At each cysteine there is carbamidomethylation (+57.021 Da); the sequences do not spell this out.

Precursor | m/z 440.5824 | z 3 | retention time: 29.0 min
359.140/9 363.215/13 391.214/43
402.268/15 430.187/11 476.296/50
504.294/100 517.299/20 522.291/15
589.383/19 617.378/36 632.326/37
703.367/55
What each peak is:
- 402.268: y4
- 517.299: y5 +D
- 632.326: y6 +D
- 703.367: y7 +A
- 391.214: b3 +RYA
- 504.294: b4 +I
- 617.378: b5 +L
- 363.215: a3
- 476.296: a4
- 589.383: a5
Call: RYAILADDGVVK
Chance of being right: 99%
Also possible: n/a
Modified residues: none | Chemical formula: C59H98N16O18 | Precursor mass error: +0.7 ppm | Backbone bonds with an ion: 6 of 11 | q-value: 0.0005 | Protein match: Peroxiredoxin-2E, chloroplastic (PRXIIE, Q949U7) | Precursor neutral mass: 1318.725 Da | Residues the ladder does not order: R1-A3, G9-K12

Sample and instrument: organism=Arabidopsis thaliana. Sample conditions: strain: Col-0; time: 2.5 weeks growth; medium: soil, 16 hour photoperiod. The enzyme used for digestion was trypsin. MS used: Q Exactive.